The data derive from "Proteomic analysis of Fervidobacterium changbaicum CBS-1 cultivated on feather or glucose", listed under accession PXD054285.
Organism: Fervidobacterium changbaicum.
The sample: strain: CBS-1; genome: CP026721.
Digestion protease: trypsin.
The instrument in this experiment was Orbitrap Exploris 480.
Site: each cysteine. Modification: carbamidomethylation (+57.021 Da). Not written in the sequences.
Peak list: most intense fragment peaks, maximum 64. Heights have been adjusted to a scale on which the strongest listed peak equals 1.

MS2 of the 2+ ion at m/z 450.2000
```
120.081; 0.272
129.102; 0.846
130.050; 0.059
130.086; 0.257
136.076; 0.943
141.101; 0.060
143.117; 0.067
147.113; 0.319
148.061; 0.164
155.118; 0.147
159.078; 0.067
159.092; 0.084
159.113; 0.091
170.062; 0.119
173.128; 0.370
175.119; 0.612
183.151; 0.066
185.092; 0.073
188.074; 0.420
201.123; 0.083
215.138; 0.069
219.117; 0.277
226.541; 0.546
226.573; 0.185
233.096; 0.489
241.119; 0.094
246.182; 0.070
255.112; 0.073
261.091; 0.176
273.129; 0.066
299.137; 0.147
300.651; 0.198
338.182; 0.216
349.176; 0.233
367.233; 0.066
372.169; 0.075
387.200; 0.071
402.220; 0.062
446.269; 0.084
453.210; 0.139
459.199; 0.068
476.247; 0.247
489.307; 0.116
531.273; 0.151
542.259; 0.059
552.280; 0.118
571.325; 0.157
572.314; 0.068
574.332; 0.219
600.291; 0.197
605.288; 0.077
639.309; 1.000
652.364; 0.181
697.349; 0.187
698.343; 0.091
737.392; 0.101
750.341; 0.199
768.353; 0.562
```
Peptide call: MESVDRY, very high, 99%
Chemical formula: C37H58N10O14S | Precursor mass error: -0.0 ppm | Explained intensity: 31% | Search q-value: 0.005 | Protein's organism: Fervidobacterium changbaicum | Peptide ends: one end was not made by the enzyme | Residues the ladder does not order: R6-Y7
Assignments: 639.309 is y5, 136.076 is immonium Y, 768.353 is y6, 233.096 is a2, 338.182 is y2, 750.341 is y6-H2O, 261.091 is b2, 453.210 is y3, 552.280 is y4